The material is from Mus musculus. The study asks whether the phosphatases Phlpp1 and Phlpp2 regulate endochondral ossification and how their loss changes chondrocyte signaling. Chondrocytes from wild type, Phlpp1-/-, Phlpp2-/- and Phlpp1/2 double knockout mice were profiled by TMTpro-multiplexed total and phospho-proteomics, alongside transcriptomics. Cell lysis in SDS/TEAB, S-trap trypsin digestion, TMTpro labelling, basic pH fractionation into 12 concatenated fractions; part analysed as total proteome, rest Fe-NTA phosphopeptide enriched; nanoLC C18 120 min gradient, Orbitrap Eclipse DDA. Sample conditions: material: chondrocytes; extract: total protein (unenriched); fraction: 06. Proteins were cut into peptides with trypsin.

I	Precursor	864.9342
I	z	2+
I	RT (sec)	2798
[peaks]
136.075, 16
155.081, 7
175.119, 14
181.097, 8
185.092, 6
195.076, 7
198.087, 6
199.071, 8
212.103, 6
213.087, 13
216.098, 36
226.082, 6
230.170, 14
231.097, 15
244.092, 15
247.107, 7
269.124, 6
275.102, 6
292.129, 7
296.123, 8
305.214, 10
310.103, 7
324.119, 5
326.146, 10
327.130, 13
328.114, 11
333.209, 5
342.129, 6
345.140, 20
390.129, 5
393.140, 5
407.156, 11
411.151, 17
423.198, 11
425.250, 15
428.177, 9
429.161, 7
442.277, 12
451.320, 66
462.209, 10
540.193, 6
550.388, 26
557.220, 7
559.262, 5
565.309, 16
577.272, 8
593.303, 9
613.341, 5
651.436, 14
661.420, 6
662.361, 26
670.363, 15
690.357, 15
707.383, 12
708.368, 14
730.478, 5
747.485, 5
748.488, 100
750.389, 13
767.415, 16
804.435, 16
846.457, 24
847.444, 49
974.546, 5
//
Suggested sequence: TNETEYQDPTVK(tmtpro)
Probability correct: 99%
Modified residues: a TMTpro tag on K12; Elemental formula: C68[13C]7H118N16[15N]2O28; Mass error: -0.0 ppm; Intensity explained: 42%; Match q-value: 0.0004; Species: Mus musculus; Order not shown by the fragments: T1-N2, T4-D8
Peak assignments:
mz,ion
136.075,imm. Y
198.087,b2-H2O
199.071,b2-NH3
216.098,b2
305.214,tag ion
327.130,b3-H2O
328.114,b3-NH3
345.140,b3
407.156,internal YQD
428.177,b4-H2O
429.161,b4-NH3
451.320,y1
550.388,y2
557.220,b5-H2O
651.436,y3
730.478,y4-H2O
748.488,y4
974.546,y6-NH3